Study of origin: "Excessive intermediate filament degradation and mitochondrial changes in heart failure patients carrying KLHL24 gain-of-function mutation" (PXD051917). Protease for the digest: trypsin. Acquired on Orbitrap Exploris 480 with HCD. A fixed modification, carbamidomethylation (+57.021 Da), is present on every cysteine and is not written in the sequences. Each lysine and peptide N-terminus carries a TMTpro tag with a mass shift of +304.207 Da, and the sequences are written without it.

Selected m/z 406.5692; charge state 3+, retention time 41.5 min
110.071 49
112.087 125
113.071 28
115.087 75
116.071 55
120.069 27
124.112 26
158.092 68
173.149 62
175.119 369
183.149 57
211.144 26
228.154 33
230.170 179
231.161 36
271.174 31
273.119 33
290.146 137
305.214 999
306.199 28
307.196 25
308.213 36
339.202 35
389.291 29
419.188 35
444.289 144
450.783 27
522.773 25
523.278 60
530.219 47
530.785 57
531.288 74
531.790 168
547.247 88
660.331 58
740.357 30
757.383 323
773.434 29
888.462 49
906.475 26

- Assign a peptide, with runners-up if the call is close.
  RPLQEDR (prob. 99%)

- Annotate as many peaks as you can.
  * 175.119 = y1
* 290.146 = y2
* 419.188 = y3
* 547.247 = y4
* 660.331 = y5
* 757.383 = y6
* 231.161 = b1++
* 158.092 = y1-NH3
* 273.119 = y2-NH3
* 530.219 = y4-NH3
* 740.357 = y6-NH3
* 271.174 = b2-NH3++
* 339.202 = PLQ internal
* 112.087 = imm(R-NH3)
* 305.214 = whole tag

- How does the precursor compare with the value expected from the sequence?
  Calculation gives m/z 406.5689, hence an error of +0.7 ppm.